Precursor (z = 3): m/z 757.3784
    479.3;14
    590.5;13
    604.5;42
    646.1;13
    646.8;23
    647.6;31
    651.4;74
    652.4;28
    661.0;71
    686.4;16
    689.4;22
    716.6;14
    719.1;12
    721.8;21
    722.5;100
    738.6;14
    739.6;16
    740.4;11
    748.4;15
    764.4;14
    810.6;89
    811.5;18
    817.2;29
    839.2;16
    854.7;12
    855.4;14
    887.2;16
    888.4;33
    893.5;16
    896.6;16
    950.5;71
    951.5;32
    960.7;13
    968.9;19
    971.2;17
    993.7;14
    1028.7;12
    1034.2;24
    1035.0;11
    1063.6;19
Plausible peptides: {"DVDPSHKWEIIGELGDGAFGK": "90%"}
Molecular formula: C102H152N26O33
Calculated monoisotopic mass: 2269.1015 Da
Mass error: +5.2 ppm
Matched intensity: 56%
Observed mass: 2269.113 Da
Residues the ladder does not order: D1-V2, P4-I10, G17-A18, G20-K21
What each peak is:
479.3: y5
604.5: b10(2+)
651.4: y7
652.4: y7+i
661.0: b11(2+)
689.4: b12(2+)
764.4: y8
810.6: y15(2+) or b14(2+)
839.2: b15(2+)
893.5: y9
896.6: b16(2+)
950.5: y10
951.5: y10+i
960.7: b18(2+)
971.2: y18(2+)
1028.7: y19(2+)
1034.2: b19(2+)
1063.6: y11

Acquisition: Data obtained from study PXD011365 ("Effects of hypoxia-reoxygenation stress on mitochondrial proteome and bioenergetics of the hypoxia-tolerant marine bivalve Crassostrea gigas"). Derived from Magallana gigas. Digestion enzyme: trypsin. Low-resolution MS/MS; allow 0.5 m/z on fragment masses.